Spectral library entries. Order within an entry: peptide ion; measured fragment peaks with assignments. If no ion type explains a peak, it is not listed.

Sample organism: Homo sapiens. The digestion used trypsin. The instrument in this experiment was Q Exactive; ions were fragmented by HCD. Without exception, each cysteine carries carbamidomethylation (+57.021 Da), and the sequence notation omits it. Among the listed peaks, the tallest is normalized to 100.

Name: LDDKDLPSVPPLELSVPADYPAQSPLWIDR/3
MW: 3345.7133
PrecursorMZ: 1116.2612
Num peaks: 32
284.124 11 internal-PAD
308.200 4 internal-PPL
340.190 4 internal-PLE
403.233 4 y3
437.244 17 internal-PPLE
587.278 6 b5
589.309 4 y4
591.825 6 y10++
673.349 4 y11++
700.362 15 b6
710.375 4 b13++
797.419 4 b7
799.448 14 y6
801.427 5 b15-H2O++
814.916 20 y14++
851.440 4 b16-NH3++
886.487 15 y7
955.516 9 a9
965.508 13 b9-H2O
983.517 57 b9
1014.555 5 y8
1080.541 4 b10
1085.592 8 y9
1182.617 75 y10
1345.695 21 y11
1419.714 4 b13
1531.750 6 y13
1532.759 6 y13 iso1
1628.787 100 y14
1700.888 4 b16-H2O
1718.890 10 b16
1814.883 5 y16
Conf.: very high, 99%

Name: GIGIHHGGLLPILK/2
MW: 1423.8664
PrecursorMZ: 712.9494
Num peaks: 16
110.073 44 imm H
129.104 100 y1-H2O
130.088 44 y1-NH3
143.119 46 a2
147.114 89 y1
171.116 22 b2
228.137 21 b3
260.199 49 y2
478.283 50 b5
526.809 39 b11++
615.338 26 b6
810.553 28 y8
842.462 24 b9
947.603 30 y9
955.554 70 b10
1165.686 32 b12
Conf.: very high, 99%

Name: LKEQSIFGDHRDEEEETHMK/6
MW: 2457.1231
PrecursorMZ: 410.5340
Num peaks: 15
208.112 14 y3++
258.634 16 y4++
278.156 42 y2
371.236 17 b3
415.213 27 y3
480.879 44 y11+++
516.270 24 y4
538.238 100 internal-HRDE
569.281 87 b10-H2O++
586.328 20 b5
587.255 96 y14+++
645.294 27 y5
720.816 47 y11++
774.345 14 y6
806.821 40 y13++
Conf.: very high, 99%